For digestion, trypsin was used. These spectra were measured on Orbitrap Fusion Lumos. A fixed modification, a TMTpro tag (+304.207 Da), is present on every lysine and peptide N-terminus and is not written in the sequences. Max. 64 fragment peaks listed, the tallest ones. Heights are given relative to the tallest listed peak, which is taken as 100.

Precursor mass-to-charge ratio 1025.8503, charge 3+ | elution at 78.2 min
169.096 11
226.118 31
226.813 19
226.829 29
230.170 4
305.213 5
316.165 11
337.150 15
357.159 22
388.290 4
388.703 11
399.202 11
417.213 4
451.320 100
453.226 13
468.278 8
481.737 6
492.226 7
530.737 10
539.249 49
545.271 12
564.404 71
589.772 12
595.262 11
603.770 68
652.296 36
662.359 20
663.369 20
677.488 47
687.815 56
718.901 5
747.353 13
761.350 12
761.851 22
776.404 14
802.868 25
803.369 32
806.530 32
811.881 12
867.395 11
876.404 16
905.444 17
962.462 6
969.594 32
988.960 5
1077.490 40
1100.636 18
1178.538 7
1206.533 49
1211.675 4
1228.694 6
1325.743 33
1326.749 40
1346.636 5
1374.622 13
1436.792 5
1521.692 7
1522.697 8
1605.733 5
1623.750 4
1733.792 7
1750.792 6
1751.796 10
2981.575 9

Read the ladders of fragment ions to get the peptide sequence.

The neutral mass calculated from the precursor m/z 1025.8503 and charge 3+ is 3074.529 Da.

y-ion series, C-terminus onward, starting at 19.018 (water plus a proton):
y1 451.320: +432.302 = K(+304.21)
y2 564.404: +113.084 = L/I
y3 677.488: +113.084 = L/I
y4 806.530: +129.042 = E
y5 969.594: +163.064 = Y
y6 1100.636: +131.042 = M
y7 1228.694: +128.058 = Q
y8 1325.743: +97.049 = P
From the final y ion to the whole peptide (MH+): 1749.79 = an unassigned stretch

b ions read from the N-terminal end; the starting point is a proton (1.007):
b1 468.278: +467.271 = Y with the terminal +304.21
b3 662.359: +194.081 = a gap, perhaps G + H
b4 776.404: +114.045 = N
b5 905.444: +129.040 = E
b6 962.462: +57.018 = G
b7 1077.490: +115.028 = D
b8 1206.533: +129.043 = E
b10 1374.622: +168.089 = a gap, perhaps A + P
b11 1521.692: +147.070 = F
b13 1750.792: +229.100 = a gap, perhaps Q + T

Reading, N- to C-terminus: Y[194.081 Da]NEGDE[168.089 Da]F[229.100 Da]PQMYELLK (unresolved stretches are given as masses). Leu and Ile weigh the same, so both are written L.

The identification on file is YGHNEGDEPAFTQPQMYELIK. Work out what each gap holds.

GH weighs 194.080, for the gap of 194.081.
PA weighs 168.090, for the gap of 168.089.
TQ weighs 229.106, for the gap of 229.100.
Peptide mass: 3074.530 Da (calculated).

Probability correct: 0.99
Fragment annotation:
- y1, 451.32
- y2, 564.40
- b8 2+, 603.77
- b10 2+, 687.82
- b8, 1206.53
- b7 2+, 539.25
- y3, 677.49
- y8 iso1, 1326.75
- b7, 1077.49
- b9 2+, 652.30
- y8, 1325.74
- b12-H2O 2+ iso1, 803.37
- y4, 806.53
- y5, 969.59
- internal QP, 226.12
- b12-H2O 2+, 802.87
- internal PQM, 357.16
- b3, 662.36
- y6, 1100.64
- b5, 905.44
- b4, 776.40
- b5 2+, 453.23
- b10, 1374.62
- b12 2+, 811.88
- internal PAFTQ, 545.27
- b11 2+, 761.35
- b4 2+, 388.70
- b13-NH3 2+, 867.40
- internal PA, 169.10
- b8-NH3 2+, 595.26
- internal PAF, 316.17
- b7-NH3 2+, 530.74
- b13 iso1, 1751.80
- b11 iso1, 1522.70
- b1, 468.28
- b11, 1521.69
- a8, 1178.54
- b13, 1750.79
- b6 2+, 481.74
- y7, 1228.69
- b6, 962.46
- a10, 1346.64
- cleaved tag, 305.21
- y7-NH3, 1211.68
- internal PAFT, 417.21